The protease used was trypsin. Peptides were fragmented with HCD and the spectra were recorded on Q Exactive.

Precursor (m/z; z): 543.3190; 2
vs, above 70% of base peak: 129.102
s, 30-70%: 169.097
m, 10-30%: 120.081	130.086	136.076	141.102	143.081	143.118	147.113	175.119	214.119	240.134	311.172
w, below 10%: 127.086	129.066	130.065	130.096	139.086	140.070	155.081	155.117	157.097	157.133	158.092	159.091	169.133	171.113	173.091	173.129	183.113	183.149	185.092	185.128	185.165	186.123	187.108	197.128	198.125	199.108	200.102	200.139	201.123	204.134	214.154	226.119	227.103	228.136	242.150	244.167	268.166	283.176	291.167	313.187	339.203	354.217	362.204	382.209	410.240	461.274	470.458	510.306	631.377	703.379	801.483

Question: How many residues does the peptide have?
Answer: Residue count: 13.

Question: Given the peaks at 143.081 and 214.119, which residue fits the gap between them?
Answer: The gap amounts to 71.038; the matching residue is alanine (A) at residue mass 71.037.

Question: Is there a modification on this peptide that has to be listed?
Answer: No, nothing to report.

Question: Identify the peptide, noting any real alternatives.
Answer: AAAAGIGLVASGK
Match confidence: confident, 99%

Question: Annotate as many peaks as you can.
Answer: [(129.102, "y1-H2O"), (130.086, "y1-NH3"), (143.081, "b2"), (147.113, "y1"), (186.123, "a3"), (187.108, "y2-NH3"), (204.134, "y2"), (214.119, "b3"), (291.167, "y3"), (362.204, "y4"), (461.274, "y5"), (631.377, "y7"), (801.483, "y9")]

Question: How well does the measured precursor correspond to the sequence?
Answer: That is an error of -0.6 ppm, since the calculated m/z is 543.3193.